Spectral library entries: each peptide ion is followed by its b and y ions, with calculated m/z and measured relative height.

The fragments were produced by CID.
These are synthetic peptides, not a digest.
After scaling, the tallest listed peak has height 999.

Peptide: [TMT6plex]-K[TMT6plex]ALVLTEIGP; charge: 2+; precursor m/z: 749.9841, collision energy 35
(492.355,80) <b5 2+>
(542.878,100) <b6 2+>
(587.428,20) <b1>
(607.400,999) <b7 2+>
(658.465,10) <b2>
(663.942,689) <b8 2+>
(692.452,709) <b9 2+>
(728.419,20) <y7>
(771.549,20) <b3>
(870.618,50) <b4>
(983.702,50) <b5>
(1084.749,30) <b6>
(1213.792,60) <b7>
(1326.876,20) <b8>

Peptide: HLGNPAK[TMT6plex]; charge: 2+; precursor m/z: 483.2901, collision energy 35
(251.150,599) <b2>
(308.172,60) <b3>
(329.708,40) <y4 2+>
(358.219,10) <y5 2+>
(376.276,200) <y1>
(414.761,60) <y6 2+>
(422.215,440) <b4>
(447.313,100) <y2>
(519.267,20) <b5>
(544.366,759) <y3>
(590.305,50) <b6>
(658.409,180) <y4>
(715.430,999) <y5>
(828.514,90) <y6>

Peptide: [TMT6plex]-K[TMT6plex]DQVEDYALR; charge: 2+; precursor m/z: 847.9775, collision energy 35
(359.240,20) <y3>
(522.303,899) <y4>
(529.816,40) <b5 2+>
(587.428,360) <b1>
(637.330,190) <y5>
(668.861,170) <b7 2+>
(702.455,619) <b2>
(704.380,280) <b8 2+>
(760.922,190) <b9 2+>
(766.373,30) <y6>
(830.514,100) <b3>
(865.441,30) <y7>
(929.582,60) <b4>
(993.500,310) <y8>
(1058.625,180) <b5>
(1108.527,120) <y9>
(1173.652,999) <b6>
(1336.715,40) <b7>
(1407.752,60) <b8>
(1520.836,130) <b9>

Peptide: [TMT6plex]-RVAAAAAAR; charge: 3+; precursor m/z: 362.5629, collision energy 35
(159.100,31) <y3 2+>
(175.119,469) <y1>
(193.639,112) <b1 2+>
(194.619,51) <y4 2+>
(230.137,459) <y5 2+>
(243.174,71) <b2 2+>
(246.156,122) <y2>
(265.656,92) <y6 2+>
(278.692,102) <b3 2+>
(301.174,92) <y7 2+>
(314.211,214) <b4 2+>
(317.193,550) <y3>
(349.729,265) <b5 2+>
(350.709,479) <y8 2+>
(385.248,306) <b6 2+>
(386.271,173) <b1>
(388.230,591) <y4>
(420.766,816) <b7 2+>
(456.285,999) <b8 2+>
(459.267,398) <y5>
(485.340,71) <b2>
(530.305,204) <y6>
(556.377,20) <b3>
(601.342,71) <y7>
(627.414,31) <b4>
(698.451,20) <b5>
(700.410,51) <y8>
(769.488,31) <b6>
(840.525,20) <b7>

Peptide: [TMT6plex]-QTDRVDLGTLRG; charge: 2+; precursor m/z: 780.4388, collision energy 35
(345.224,10) <y3>
(358.229,30) <b1>
(459.276,20) <b2>
(472.754,20) <b6 2+>
(493.791,70) <y9 2+>
(503.294,20) <y5>
(557.806,80) <b8 2+>
(574.303,300) <b3>
(608.330,20) <b9 2+>
(616.378,999) <y6>
(664.872,40) <b10 2+>
(730.405,50) <b4>
(731.405,60) <y7>
(742.923,440) <b11 2+>
(829.473,10) <b5>
(830.473,30) <y8>
(944.500,899) <b6>
(986.574,160) <y9>
(1057.584,10) <b7>
(1328.737,10) <b10>

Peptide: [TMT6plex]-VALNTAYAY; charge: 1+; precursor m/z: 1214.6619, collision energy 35
(400.276,90) <b2>
(513.360,130) <b3>
(627.403,190) <b4>
(728.450,260) <b5>
(799.488,599) <b6>
(962.551,979) <b7>
(1033.588,999) <b8>

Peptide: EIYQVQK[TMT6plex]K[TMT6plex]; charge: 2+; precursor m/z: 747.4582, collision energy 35
(243.134,30) <b2>
(376.276,280) <y1>
(406.197,30) <b3>
(480.834,150) <y4 2+>
(534.256,40) <b4>
(544.863,210) <y5 2+>
(626.395,999) <y6 2+>
(633.324,90) <b5>
(682.937,679) <y7 2+>
(761.383,20) <b6>
(861.592,490) <y3>
(960.661,310) <y4>
(1088.719,80) <y5>
(1118.641,170) <b7>
(1251.782,40) <y6>

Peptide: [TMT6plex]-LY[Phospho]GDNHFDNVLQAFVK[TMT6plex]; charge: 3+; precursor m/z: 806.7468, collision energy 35
(376.276,200) <y1>
(475.344,210) <y2>
(505.221,60) <b6 2+>
(578.755,50) <b7 2+>
(622.413,380) <y3>
(636.268,130) <b8 2+>
(693.450,629) <y4>
(742.824,999) <b10 2+>
(758.332,150) <b4>
(773.933,80) <y11 2+>
(799.366,60) <b11 2+>
(821.508,250) <y5>
(830.954,110) <y12 2+>
(863.395,589) <b12 2+>
(872.375,40) <b5>
(898.914,569) <b13 2+>
(934.592,330) <y6>
(972.448,280) <b14 2+>
(1009.434,40) <b6>
(1021.982,200) <b15 2+>
(1033.661,40) <y7>
(1147.704,60) <y8>
(1262.731,40) <y9>
(1271.530,20) <b8>

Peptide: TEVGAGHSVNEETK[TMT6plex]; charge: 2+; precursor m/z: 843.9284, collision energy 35
(330.166,20) <b3>
(370.172,10) <b8 2+>
(376.276,240) <y1>
(458.225,120) <b5>
(477.323,250) <y2>
(586.809,130) <y8 2+>
(606.366,400) <y3>
(615.320,280) <y9 2+>
(650.838,60) <y10 2+>
(652.305,130) <b7>
(679.349,220) <y11 2+>
(728.883,999) <y12 2+>
(735.409,170) <y4>
(739.337,110) <b8>
(793.405,10) <y13 2+>
(838.405,10) <b9>
(849.452,110) <y5>
(948.520,260) <y6>
(952.448,140) <b10>
(1035.552,749) <y7>
(1081.491,50) <b11>
(1172.611,90) <y8>
(1210.533,30) <b12>
(1229.632,140) <y9>
(1300.669,10) <y10>
(1357.691,50) <y11>

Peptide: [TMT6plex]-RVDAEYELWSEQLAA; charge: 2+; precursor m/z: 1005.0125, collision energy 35
(386.271,30) <b1>
(485.340,10) <b2>
(531.277,10) <y5>
(546.780,30) <b7 2+>
(600.367,160) <b3>
(603.322,40) <b8 2+>
(618.309,10) <y6>
(671.404,30) <b4>
(696.361,60) <b9 2+>
(739.878,50) <b10 2+>
(800.446,70) <b5>
(804.389,180) <y7>
(868.428,999) <b12 2+>
(917.473,30) <y8>
(924.970,819) <b13 2+>
(960.489,979) <b14 2+>
(963.510,90) <b6>
(1092.552,100) <b7>
(1205.636,120) <b8>
(1391.716,130) <b9>
(1409.658,20) <y12>
(1478.748,20) <b10>
(1607.790,50) <b11>
(1735.849,20) <b12>